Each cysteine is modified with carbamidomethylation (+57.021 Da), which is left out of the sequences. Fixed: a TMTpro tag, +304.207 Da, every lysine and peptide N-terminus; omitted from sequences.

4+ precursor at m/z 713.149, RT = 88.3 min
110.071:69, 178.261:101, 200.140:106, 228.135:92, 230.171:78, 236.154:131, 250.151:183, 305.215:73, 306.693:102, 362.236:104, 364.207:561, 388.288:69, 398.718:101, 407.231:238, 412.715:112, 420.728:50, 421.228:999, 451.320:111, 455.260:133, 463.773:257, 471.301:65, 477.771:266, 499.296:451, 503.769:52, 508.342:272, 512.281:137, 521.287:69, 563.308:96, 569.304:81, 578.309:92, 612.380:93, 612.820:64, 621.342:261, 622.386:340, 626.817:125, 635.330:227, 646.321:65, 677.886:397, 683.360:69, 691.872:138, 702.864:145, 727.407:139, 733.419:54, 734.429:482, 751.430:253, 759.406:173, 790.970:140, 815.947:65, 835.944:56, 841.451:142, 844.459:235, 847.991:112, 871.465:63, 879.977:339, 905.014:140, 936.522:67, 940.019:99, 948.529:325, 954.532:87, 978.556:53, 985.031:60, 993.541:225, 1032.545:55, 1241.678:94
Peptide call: unknown
Precursor neutral mass: 2848.567 Da

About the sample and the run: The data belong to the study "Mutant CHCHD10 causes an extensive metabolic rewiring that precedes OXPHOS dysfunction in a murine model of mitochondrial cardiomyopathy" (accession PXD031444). The specimen is from Mus musculus. Sample conditions: material: heart. Protein digestion was performed with trypsin. Acquisition details: instrument Orbitrap Fusion Lumos, fragmentation HCD.